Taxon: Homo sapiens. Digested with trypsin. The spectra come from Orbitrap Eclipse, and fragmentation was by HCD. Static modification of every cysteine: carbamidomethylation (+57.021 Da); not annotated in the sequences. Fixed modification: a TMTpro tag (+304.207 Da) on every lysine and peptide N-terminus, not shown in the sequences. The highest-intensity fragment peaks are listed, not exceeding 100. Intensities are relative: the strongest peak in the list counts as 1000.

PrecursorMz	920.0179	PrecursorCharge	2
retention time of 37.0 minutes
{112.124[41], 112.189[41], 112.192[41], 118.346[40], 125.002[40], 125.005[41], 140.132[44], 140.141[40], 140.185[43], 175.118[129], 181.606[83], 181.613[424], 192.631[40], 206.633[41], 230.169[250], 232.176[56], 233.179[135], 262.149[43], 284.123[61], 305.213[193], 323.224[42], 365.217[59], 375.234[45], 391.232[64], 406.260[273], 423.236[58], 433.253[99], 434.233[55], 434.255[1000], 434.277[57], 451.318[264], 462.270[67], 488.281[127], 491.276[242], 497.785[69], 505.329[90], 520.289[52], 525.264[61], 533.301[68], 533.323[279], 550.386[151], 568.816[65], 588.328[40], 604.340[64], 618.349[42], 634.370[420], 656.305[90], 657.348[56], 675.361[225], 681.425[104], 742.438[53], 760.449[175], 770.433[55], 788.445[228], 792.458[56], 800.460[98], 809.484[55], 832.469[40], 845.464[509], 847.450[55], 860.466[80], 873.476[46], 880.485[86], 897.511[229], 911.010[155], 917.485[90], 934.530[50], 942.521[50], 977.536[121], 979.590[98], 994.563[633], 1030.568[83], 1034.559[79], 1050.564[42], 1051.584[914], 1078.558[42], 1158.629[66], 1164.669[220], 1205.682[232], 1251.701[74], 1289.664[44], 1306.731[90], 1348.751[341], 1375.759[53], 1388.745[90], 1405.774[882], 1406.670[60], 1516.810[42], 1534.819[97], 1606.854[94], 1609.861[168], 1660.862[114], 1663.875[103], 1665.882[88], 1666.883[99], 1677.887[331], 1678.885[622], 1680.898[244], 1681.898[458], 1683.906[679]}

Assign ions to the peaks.
175.12  y1 +R
262.15  y2 +S
375.23  y3 +L
533.30  y5 +SA
604.34  y6 +A
800.46  y8 +PV
897.51  y9 +P
994.56  y10 +P
497.79  y10(2+)
1051.58  y11 +G
1164.67  y12 +L
1251.70  y13 +S
1348.75  y14 +P
1405.77  y15 +G
434.26  b1 +E
491.28  b2 +G
588.33  b3 +P
675.36  b4 +S
788.45  b5 +L
845.46  b6 +G
942.52  b7 +P
1306.73  b11
880.49  y9-NH3
977.54  y10-NH3
1034.56  y11-NH3
1388.75  y15-NH3
657.35  b4-H2O
770.43  b5-H2O
1375.76  b12-H2O
406.26  a1
760.45  a5
911.01  parent-H2O(2+)
365.22  LGPP internal
391.23  PPPV internal
462.27  PPPVA internal
305.21  tag ion

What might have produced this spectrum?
{"EGPSLGPPPVASALSR": "very strong"}

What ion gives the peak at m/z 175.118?
The ion y1 accounts for m/z 175.118: the last residue (R), charge 1+.